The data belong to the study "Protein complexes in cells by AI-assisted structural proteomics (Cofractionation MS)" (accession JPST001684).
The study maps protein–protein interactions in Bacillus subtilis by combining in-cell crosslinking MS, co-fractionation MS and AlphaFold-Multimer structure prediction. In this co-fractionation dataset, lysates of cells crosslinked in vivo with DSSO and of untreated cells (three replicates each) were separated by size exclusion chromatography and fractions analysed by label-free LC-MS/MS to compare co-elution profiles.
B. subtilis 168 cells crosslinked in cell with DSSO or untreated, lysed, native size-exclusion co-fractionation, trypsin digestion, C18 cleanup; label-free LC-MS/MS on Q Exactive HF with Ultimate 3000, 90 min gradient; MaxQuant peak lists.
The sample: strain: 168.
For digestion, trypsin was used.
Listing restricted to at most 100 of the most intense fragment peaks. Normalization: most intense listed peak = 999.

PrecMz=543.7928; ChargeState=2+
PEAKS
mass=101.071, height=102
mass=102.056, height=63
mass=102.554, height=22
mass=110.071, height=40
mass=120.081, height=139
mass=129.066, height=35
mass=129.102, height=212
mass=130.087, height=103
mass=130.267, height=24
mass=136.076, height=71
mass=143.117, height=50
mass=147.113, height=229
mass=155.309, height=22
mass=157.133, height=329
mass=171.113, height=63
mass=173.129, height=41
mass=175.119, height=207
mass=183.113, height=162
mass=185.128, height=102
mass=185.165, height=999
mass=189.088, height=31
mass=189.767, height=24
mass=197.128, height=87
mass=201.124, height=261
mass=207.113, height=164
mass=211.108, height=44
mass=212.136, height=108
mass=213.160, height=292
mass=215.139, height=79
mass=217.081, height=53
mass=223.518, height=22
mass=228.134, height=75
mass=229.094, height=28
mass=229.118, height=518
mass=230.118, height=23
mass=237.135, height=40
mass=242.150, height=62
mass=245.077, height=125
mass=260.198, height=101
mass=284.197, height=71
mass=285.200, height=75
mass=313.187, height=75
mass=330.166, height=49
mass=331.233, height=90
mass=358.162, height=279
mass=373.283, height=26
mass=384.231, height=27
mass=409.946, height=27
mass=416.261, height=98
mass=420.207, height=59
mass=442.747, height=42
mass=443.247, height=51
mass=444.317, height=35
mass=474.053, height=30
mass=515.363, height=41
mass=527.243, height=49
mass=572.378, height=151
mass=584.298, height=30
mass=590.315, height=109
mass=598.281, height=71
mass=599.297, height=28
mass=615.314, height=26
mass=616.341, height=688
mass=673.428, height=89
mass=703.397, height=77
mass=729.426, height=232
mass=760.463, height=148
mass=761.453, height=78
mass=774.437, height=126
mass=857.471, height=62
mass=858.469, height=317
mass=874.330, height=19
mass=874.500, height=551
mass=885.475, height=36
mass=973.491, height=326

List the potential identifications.
1. LDEIAEQLR, almost certain, 99%

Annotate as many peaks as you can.
101.071 (imm Q), 102.056 (imm E), 175.119 (y_1), 201.124 (a_2), 211.108 (b_2-18), 229.118 (b_2), 330.166 (a_3), 358.162 (b_3), 416.261 (y_3), 616.341 (y_5), 729.426 (y_6), 858.469 (y_7), 973.491 (y_8)

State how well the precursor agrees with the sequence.
m/z (calc) = 543.7931; error = -0.6 ppm.

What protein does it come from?
Probable cell division protein WhiA (whiA, O06975), residues 300 to 308.

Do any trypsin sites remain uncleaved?
No missed cleavages.

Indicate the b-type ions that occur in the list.
b2 and b3.